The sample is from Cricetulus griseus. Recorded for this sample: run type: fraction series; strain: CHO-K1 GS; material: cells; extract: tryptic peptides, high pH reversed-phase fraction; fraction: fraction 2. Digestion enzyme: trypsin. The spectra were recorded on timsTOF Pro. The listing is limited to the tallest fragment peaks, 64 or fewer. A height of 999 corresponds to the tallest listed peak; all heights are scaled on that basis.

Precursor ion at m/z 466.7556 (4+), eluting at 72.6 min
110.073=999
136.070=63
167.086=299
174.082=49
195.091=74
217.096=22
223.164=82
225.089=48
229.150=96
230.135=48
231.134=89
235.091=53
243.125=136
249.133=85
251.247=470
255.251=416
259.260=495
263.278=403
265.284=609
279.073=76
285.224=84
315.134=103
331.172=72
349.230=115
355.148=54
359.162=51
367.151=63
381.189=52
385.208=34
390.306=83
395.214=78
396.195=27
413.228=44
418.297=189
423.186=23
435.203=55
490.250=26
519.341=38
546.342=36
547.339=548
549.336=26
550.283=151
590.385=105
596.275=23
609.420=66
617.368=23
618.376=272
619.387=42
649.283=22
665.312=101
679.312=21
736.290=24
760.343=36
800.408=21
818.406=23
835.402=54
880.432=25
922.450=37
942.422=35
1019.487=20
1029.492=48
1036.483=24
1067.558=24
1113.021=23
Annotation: 413.228 y3 +THR | 550.283 y4 +H | 665.312 y5 +D | 835.402 y7 +GL | 922.450 y8 +S | 1036.483 y9 +N | 418.297 b1 +[TMTpro]-L | 547.339 b2 +E | 618.376 b3 +A | 395.214 y3-H2O | 396.195 y3-NH3 | 381.189 y6-NH3++ | 818.406 y7-NH3 | 390.306 a1 | 519.341 a2 | 590.385 a3 | 110.073 Imm-H
Likeliest peptide: [TMTpro]-LEAIPNSGLDHTHR - 99%
Chemical formula: C74[13C]7H131N23[15N]2O25
Precursor mass error: +0.5 ppm
Intensity explained: 37%
Cleavages seen: 9 of 13
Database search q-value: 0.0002